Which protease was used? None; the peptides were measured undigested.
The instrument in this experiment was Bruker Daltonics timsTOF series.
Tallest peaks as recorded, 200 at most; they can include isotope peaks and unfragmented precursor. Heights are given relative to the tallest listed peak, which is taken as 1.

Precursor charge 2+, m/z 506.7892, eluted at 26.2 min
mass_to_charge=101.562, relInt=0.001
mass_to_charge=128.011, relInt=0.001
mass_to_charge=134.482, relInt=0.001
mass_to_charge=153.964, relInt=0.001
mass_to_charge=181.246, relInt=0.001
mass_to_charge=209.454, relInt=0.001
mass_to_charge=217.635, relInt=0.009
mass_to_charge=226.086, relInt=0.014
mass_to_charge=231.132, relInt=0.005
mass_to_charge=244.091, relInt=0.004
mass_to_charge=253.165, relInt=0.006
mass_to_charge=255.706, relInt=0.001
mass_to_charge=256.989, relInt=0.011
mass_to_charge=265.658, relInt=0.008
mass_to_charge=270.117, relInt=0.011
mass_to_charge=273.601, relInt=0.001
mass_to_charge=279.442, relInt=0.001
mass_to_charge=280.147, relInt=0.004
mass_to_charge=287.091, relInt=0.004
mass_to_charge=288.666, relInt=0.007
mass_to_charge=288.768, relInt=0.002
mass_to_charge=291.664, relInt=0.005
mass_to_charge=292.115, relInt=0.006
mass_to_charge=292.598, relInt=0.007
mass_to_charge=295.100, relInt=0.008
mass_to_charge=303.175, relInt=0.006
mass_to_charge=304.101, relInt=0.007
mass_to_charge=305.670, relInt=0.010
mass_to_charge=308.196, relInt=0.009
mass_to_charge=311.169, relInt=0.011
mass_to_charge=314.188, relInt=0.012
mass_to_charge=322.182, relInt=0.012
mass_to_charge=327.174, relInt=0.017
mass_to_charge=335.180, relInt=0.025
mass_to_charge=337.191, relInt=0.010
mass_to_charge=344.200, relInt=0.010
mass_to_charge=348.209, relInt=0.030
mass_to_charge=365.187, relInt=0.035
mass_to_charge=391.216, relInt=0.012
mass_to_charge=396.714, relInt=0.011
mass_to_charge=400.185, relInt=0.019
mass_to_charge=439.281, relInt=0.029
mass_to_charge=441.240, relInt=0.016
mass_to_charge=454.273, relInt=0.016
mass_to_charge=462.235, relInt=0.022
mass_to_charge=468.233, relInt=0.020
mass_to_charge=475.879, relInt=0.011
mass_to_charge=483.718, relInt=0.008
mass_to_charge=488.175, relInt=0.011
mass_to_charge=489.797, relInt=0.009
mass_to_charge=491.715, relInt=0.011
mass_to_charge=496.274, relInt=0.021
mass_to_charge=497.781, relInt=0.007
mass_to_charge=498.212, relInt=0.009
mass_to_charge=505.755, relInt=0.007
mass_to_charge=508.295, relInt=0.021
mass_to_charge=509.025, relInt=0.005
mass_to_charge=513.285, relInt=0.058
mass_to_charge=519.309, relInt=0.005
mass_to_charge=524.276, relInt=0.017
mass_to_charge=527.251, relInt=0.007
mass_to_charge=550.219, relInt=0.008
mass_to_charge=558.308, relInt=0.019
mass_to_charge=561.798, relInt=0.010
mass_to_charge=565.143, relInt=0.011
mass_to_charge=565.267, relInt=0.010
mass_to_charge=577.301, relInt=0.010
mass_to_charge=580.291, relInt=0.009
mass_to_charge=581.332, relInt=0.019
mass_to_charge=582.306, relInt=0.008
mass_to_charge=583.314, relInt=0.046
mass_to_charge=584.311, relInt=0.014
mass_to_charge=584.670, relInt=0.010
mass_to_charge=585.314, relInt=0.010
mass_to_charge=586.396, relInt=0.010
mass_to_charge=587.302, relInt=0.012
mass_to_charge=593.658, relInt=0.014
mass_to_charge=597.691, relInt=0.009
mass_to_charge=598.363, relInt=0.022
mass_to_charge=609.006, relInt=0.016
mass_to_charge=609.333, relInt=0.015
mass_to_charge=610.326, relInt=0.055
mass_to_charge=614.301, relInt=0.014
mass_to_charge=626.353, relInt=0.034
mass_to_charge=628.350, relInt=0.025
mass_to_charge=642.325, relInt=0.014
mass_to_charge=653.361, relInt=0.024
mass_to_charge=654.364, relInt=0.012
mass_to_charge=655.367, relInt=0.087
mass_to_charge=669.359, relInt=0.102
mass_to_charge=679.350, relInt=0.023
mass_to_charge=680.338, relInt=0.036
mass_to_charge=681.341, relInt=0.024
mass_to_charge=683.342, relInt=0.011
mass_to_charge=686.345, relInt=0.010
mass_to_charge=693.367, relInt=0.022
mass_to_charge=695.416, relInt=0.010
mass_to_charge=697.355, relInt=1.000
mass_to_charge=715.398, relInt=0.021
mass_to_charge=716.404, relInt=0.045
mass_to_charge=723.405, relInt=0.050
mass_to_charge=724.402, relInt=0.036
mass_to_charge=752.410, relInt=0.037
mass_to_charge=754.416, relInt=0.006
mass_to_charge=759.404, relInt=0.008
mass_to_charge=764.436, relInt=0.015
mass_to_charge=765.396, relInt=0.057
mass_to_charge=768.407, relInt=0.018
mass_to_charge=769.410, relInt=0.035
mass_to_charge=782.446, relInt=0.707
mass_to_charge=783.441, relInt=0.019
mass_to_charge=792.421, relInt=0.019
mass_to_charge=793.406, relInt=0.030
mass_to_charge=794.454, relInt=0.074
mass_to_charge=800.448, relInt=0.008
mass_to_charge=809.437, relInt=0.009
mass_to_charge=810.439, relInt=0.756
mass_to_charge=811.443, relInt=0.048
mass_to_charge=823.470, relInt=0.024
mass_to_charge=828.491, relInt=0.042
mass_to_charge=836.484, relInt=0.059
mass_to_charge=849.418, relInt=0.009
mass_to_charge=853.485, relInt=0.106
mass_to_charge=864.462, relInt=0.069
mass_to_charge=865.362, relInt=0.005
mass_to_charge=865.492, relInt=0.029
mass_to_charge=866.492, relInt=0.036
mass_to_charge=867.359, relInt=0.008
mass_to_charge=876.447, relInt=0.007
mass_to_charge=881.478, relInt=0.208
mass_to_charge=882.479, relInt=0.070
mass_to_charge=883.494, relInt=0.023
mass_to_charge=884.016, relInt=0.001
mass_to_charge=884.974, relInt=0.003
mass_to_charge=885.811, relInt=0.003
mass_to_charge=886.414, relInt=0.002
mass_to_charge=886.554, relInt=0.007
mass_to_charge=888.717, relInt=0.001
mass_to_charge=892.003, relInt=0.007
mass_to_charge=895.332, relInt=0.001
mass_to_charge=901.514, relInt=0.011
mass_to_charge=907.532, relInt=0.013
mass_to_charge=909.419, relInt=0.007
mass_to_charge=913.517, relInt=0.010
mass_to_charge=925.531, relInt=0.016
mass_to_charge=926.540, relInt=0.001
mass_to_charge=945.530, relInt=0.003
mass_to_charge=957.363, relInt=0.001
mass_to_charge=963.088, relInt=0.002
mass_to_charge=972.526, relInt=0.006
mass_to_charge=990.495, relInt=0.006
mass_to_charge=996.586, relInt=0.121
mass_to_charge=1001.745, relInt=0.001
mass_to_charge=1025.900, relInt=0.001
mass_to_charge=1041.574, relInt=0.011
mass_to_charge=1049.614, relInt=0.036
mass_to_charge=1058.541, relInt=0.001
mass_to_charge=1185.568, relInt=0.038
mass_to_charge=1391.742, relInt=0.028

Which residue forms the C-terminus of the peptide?
L/I (leucine or isoleucine).

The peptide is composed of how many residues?
Residues: 9.

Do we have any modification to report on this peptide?
No reportable modification.

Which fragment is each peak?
{"715.40": "y6", "828.49": "y7 +L", "925.53": "y8 +P", "454.27": "b4", "583.31": "b5 +E", "697.36": "b6 +N", "810.44": "b7 +I", "881.48": "b8 +A", "441.24": "b8++", "907.53": "y8-H2O", "679.35": "b6-H2O", "680.34": "b6-NH3", "792.42": "b7-H2O", "793.41": "b7-NH3", "396.71": "b7-H2O++", "864.46": "b8-NH3", "669.36": "a6", "782.45": "a7", "853.49": "a8", "497.78": "parent-H2O++", "244.09": "int(EN)", "400.19": "int(REN)", "610.33": "int(PLREN)", "723.41": "int(PLRENI)", "584.31": "b5 M+1", "585.31": "b5 M+2", "681.34": "b6-NH3 M+1", "724.40": "int(PLRENI) M+1", "783.44": "a7 M+1", "811.44": "b7 M+1", "882.48": "b8 M+1", "883.49": "b8 M+2", "926.54": "y8 M+1"}

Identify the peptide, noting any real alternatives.
SPLRENIAL
P(correct): 99%
Could also be: none

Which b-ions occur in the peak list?
b4, b5, b6, b7 and b8.

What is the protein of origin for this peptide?
Suppressor of cytokine signaling 5 (SOCS5, O75159), residues 57 to 65.